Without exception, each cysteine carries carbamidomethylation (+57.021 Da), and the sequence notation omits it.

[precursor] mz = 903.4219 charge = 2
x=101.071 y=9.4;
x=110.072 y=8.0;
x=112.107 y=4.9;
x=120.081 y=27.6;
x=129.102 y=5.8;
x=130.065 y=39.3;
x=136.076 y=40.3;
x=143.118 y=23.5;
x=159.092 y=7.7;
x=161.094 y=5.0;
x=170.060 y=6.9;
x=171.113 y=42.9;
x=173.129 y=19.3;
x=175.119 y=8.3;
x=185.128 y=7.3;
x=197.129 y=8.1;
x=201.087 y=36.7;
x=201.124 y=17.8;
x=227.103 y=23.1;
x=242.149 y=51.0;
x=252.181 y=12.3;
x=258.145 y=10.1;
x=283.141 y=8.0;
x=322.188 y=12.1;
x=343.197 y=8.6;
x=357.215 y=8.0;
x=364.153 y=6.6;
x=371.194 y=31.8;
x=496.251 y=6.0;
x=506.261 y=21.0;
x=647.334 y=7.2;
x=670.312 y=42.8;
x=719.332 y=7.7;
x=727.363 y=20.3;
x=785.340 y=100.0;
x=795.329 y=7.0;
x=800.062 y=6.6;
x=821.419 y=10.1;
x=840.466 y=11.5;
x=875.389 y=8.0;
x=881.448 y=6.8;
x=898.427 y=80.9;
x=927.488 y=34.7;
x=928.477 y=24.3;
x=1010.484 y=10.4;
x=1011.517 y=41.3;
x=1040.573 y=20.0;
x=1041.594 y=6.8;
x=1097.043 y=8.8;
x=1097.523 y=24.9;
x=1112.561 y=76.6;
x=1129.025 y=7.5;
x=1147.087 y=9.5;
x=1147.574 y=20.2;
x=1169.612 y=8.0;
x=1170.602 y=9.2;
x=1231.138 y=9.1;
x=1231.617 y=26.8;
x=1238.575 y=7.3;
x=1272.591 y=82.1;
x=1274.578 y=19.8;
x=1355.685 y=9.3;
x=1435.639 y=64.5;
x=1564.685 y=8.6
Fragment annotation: {"y1 +R": 175.119, "y2 +F": 322.188, "y4 +SS": 496.251, "y6 +SS": 670.312, "y7 +D": 785.340, "y8 +I": 898.427, "y9 +L": 1011.517, "y9^2+": 506.261, "y10 +T": 1112.561, "y11 +C": 1272.591, "y12 +Y": 1435.639, "y13 +E": 1564.685, "b2 +GL": 171.113, "b3 +A": 242.149, "b4 +E": 371.194, "b7 +YCT": 795.329, "a2": 143.118, "a4": 343.197, "internal LA": 185.128, "internal AE": 201.087, "internal AEY": 364.153, "immonium F": 120.081, "immonium Y": 136.076}
Assignment: GLAEYCTLIDSSSSFR - 99%
Modifications: only the fixed ones
Chemical formula: C77H120N20O28S
Theoretical neutral mass: 1804.8302 Da
Explained intensity: 61%
Bond coverage: 12 of 15
Protein: Rap guanine nucleotide exchange factor 1 (RAPGEF1, Q13905)
Protein's organism: Homo sapiens
Neutral mass: 1804.829 Da
Residues whose order the peaks leave open: G1-L2

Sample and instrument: Sample species: Homo sapiens. Recorded for this sample: strain: Jurkat; extract: K-GG peptide immunoprecipitation; method: SILAC triple labelling (light/medium/heavy), basic reversed-phase fractionation; fraction: basic reversed-phase fraction 7. The spectra were recorded with HCD fragmentation.